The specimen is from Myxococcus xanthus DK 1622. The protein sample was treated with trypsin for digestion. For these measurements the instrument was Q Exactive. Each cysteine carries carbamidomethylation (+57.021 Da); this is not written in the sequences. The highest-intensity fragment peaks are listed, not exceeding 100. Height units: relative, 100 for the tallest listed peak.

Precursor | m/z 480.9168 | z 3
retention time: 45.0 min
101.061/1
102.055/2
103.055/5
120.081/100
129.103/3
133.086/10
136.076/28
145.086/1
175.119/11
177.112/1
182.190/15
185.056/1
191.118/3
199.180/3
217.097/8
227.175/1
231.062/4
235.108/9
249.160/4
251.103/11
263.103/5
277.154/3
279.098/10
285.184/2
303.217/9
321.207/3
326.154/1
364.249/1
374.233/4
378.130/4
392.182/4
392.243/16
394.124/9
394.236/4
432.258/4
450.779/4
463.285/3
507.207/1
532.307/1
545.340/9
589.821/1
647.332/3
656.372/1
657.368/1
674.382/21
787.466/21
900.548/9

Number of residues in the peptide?
It has 11 residues.

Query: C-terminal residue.
R = arginine.

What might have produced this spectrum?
{"FDDYLLELEKR": 0.99}

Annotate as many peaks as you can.
102.055,immonium E
120.081,immonium F
136.076,immonium Y
175.119,y1
199.180,LL-CO internal
227.175,LL internal
231.062,DD internal
235.108,a2
249.160,YL-CO internal
251.103,DY-CO internal
263.103,b2
277.154,YL internal
279.098,DY internal
303.217,y2
378.130,b3
392.182,DYL internal
394.124,DDY internal
394.236,y6²⁺
432.258,y3
450.779,y7²⁺
507.207,DDYL internal
532.307,y8²⁺
545.340,y4
589.821,y9²⁺
647.332,y10²⁺
656.372,y5-H2O
674.382,y5
787.466,y6
900.548,y7

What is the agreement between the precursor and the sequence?
The theoretical m/z is 480.9172, which gives an error of -0.7 ppm.

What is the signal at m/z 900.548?
Ion: y7. m/z: 900.548. Corresponds to the last 7 residues (LLELEKR), charge 1+.

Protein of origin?
Uncharacterized protein (MXAN_4157, Q1D4U1), residues 114 to 124.

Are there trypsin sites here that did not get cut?
The peptide has 1, after K10.